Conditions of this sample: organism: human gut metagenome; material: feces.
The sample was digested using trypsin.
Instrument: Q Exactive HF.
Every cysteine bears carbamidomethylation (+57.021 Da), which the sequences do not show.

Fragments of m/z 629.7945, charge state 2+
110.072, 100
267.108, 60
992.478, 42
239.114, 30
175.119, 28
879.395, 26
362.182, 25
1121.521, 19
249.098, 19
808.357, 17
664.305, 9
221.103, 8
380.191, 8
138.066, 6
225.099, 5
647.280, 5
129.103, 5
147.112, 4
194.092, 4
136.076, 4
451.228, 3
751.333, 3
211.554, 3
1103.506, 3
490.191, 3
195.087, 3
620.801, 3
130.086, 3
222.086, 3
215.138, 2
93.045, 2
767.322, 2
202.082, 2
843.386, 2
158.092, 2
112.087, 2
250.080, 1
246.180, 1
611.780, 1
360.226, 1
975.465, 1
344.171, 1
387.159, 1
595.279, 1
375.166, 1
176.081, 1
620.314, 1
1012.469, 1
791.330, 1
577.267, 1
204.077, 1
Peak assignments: 175.119 is y1 +R, 664.305 is y5, 751.333 is y6 +S, 808.357 is y7 +G, 879.395 is y8 +A, 992.478 is y9 +L, 1121.521 is y10 +E, 267.108 is b2 +HE, 380.191 is b3 +L, 451.228 is b4 +A, 595.279 is b6 +GS, 158.092 is y1-NH3, 387.159 is y3-NH3, 647.280 is y5-NH3, 791.330 is y7-NH3, 1103.506 is y10-H2O, 249.098 is b2-H2O, 362.182 is b3-H2O, 577.267 is b6-H2O, 239.114 is a2, 375.166 is internal PYN, 490.191 is internal PYND, 110.072 is imm. H, 112.087 is imm. R-NH3, 136.076 is imm. Y
Best match: HELAGSPYNDR (0.99)
Modified residues: none
Chemical formula: C53H79N17O19
Mass error: +0.5 ppm
Matched intensity: 85%
Bonds covered: 7 of 10
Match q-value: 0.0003
Precursor neutral mass: 1257.574 Da
Order taken from the database: P7-D10